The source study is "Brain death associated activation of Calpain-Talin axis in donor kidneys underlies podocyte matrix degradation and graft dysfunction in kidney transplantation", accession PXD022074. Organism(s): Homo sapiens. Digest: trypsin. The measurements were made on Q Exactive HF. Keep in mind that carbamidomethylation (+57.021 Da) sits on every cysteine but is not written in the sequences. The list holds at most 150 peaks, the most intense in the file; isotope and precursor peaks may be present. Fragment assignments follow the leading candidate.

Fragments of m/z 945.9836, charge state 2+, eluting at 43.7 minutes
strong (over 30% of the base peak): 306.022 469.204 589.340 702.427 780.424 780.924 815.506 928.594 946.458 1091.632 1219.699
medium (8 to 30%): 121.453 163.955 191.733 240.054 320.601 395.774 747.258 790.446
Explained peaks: internal-PDQQ = 469.204, y5+ = 589.340, y6+ = 702.427, y13++ = 780.424, y13++ isotope = 780.924, y7+ = 815.506, y8+ = 928.594, y9+ = 1091.632, y10+ = 1219.699
Peptide call: SEDPDQQYLILNTARK
Confidence: fairly confident, 90%
Chemical formula: C81H131N23O29
Mass error: +2.3 ppm
Organism: Homo sapiens
Order not fixed by the main ion series: S1-D3, P4-Q6, N12-K16